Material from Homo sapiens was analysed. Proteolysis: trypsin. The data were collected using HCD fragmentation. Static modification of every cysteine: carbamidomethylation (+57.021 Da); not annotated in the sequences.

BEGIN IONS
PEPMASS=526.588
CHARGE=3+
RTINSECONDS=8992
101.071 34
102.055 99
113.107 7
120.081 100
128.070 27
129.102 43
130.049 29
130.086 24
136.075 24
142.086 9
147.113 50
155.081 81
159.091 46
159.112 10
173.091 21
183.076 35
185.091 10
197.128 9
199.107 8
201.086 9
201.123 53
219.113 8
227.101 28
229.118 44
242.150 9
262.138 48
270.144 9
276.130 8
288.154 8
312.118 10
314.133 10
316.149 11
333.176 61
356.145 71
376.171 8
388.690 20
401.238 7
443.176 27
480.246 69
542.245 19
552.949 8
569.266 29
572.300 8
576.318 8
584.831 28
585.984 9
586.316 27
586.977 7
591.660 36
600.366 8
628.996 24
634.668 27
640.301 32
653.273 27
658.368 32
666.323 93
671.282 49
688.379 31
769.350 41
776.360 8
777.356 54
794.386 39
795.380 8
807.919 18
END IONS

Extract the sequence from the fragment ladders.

Given a precursor m/z of 526.588 and a charge of 3+, the neutral mass equals 1576.742 Da.

y series, read from the C-terminus, beginning at water plus a proton (19.018):
y1 147.113: +128.095 = K
y2 262.138: +115.025 = D
y3 333.176: +71.038 = A
y4 480.246: +147.070 = F
y5 666.323: +186.077 = W
y6 794.386: +128.063 = Q
Delta mass, final y ion to intact peptide (MH+): 783.36 = a gap, not read here

Stepping through the b ions from the N-terminus, beginning from a proton (1.007):
b2 229.118: +228.111 = a gap consistent with D + L/I, or E + V, or M + P
b3 316.149: +87.031 = S
b5 542.245: +226.096 = a gap consistent with E + P
b6 671.282: +129.037 = E

b 671.282 plus y 794.386 differs from the neutral mass plus two protons by 113.09 = L/I

Sequence with mass gaps: {228.111}S{226.096}ELQWFADK. L = Leu or Ile.

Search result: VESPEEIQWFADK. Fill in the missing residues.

VE weighs 228.111, for the gap of 228.111.
PE weighs 226.095, for the gap of 226.096.
The whole peptide comes to 1576.741 Da, against 1576.742 measured.

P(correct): 99%
Annotation: y1 (147.113); y2 (262.138); y3 (333.176); y4 (480.246); y5 (666.323); y6 (794.386); b2 (229.118); b3 (316.149); b5 (542.245); b6 (671.282); y1-H2O (129.102); y1-NH3 (130.086); y6-H2O (776.360); y6-NH3 (777.356); y6-H2O^2 (388.690); b6-H2O (653.273); a2 (201.123); a3 (288.154); internal SP (185.091); internal PE-CO (199.107); internal FA (219.113); internal PE (227.101); internal IQ (242.150); internal ESP (314.133); internal PEE (356.145); internal ESPE (443.176); imm(Q) (101.071); imm(E) (102.055); imm(F) (120.081); imm(W) (159.091)